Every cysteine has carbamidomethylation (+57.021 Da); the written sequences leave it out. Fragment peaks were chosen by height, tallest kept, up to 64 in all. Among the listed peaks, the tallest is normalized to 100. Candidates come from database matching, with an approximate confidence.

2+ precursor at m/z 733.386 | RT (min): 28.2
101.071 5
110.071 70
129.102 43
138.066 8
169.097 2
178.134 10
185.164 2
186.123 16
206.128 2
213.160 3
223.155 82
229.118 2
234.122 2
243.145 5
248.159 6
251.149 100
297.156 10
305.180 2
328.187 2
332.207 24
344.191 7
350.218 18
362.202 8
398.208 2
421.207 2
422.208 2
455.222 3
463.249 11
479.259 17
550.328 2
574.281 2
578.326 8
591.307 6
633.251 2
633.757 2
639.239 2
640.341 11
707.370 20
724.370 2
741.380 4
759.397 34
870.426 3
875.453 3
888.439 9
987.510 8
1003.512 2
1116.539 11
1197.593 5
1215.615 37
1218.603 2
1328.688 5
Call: HLVEVEPAQTGGKT
Probability: 0.99
Mods: none | Chemical formula: C63H104N18O22 | Calculated mass: 1464.7573 Da | Matched intensity: 86% | Bond coverage: 11 of 13 | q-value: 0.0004
Fragment assignments: 251.149 (b2), 223.155 (a2), 110.071 (imm H), 1215.615 (y12), 759.397 (y8), 332.207 (b3-H2O), 707.370 (b6), 350.218 (b3), 479.259 (b4), 186.123 (internal GK), 1116.539 (y11), 463.249 (y5), 297.156 (internal PAQ), 888.439 (y9), 578.326 (b5), 987.510 (y10), 362.202 (y4), 344.191 (y4-H2O), 591.307 (y6), 248.159 (y2), 101.071 (imm Q), 243.145 (internal GGK), 1328.688 (y13), 741.380 (y8-H2O), 875.453 (b8), 455.222 (internal PAQTG), 870.426 (y9-H2O), 213.160 (internal LV), 1003.512 (b9), 724.370 (p-H2O^2+), 305.180 (y3), 1218.603 (b12), 550.328 (a5), 229.118 (internal VE), 328.187 (internal VEV), 574.281 (y6-NH3), 185.164 (internal LV-CO), 169.097 (internal PA)

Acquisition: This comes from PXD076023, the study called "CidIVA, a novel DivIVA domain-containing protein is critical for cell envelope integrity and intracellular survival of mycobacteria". Recorded for this sample: organism: Mycobacterium smegmatis; material: cell lysate immunoprecipitate; treatment: anti-FLAG pull-down; time: 12 h growth. Proteolysis was carried out with trypsin. The fragmentation method was HCD, and the measurements were made on orbitrap.